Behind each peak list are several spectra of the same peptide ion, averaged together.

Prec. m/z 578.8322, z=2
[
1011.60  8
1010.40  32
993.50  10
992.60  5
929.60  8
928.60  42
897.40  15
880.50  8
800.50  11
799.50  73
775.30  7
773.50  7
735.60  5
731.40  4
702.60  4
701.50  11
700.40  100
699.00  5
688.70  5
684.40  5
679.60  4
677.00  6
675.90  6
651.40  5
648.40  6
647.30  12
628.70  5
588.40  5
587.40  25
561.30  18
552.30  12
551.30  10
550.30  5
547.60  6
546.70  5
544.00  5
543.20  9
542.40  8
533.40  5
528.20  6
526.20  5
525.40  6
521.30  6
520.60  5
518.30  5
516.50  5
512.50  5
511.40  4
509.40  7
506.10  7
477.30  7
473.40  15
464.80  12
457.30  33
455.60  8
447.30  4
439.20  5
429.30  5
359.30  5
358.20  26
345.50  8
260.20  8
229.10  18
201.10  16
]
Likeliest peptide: DLEVLNNVLK (prob. 99%)
PTMs: none
Chemical formula: C51H89N13O17
Protein: Protein mss51 (mss51, Q9UTB4)
Organism: Schizosaccharomyces pombe
Order not shown by the fragments: none
What each peak is: 201.10: a2, 229.10: b2, 260.20: y2, 358.20: b3, 359.30: y3, 429.30: a4, 439.20: b4-H2O, 457.30: b4, 464.80: y8(2+), 473.40: y4, 521.30: y9(2+), 552.30: b5-H2O, 587.40: y5, 588.40: y5+i, 684.40: b6, 700.40: y6, 701.50: y6+i, 799.50: y7, 800.50: y7+i, 880.50: b8-NH3, 897.40: b8, 928.60: y8, 929.60: y8+i, 992.60: b9-H2O, 993.50: b9-NH3, 1010.40: b9, 1011.60: b9+i

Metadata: organism=Schizosaccharomyces pombe. How were the ions fragmented? By CID. Fragment masses are of low resolution, good to about 0.5 m/z.